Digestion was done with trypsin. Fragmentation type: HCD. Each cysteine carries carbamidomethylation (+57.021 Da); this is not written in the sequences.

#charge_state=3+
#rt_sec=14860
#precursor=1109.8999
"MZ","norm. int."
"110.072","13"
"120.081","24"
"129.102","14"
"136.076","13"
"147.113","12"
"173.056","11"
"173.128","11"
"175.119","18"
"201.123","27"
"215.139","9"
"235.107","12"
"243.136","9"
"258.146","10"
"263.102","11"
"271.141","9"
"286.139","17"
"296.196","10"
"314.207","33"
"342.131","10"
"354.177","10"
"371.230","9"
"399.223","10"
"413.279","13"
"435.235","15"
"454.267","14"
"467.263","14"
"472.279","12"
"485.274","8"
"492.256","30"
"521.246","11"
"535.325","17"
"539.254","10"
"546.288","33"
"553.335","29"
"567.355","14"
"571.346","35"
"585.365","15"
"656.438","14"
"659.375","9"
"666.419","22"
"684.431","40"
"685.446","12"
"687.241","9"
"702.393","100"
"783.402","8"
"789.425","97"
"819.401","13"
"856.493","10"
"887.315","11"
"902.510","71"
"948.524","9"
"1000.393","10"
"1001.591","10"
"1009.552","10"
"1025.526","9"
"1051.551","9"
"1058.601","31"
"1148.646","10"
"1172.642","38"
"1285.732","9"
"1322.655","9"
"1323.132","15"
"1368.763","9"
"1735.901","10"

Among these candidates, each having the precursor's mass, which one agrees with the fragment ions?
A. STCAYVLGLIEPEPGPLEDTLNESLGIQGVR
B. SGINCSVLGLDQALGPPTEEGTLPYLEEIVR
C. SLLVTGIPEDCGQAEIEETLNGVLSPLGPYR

Answer: C
Looking at matched b and y ions, we get 1 for A, 2 for B and 14 for C.

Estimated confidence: 0.99
Peaks accounted for:
immonium Y	136.08
a2	173.13
y1	175.12
b2	201.12
internal-TL	215.14
internal-EI	243.14
internal-VTG	258.15
internal-NGV	271.14
b3-H2O	296.20
b3	314.21
internal-PED	342.13
internal-LVTG	371.23
b4	413.28
y3	435.24
y4	492.26
b6-H2O	553.34
b6	571.35
a7	656.44
b7-H2O	666.42
b7	684.43
internal-PEDCGQ	687.24
y6	702.39
y7	789.43
y8	902.51
y10	1058.60
y11	1172.64
y12	1285.73
y13-H2O	1368.76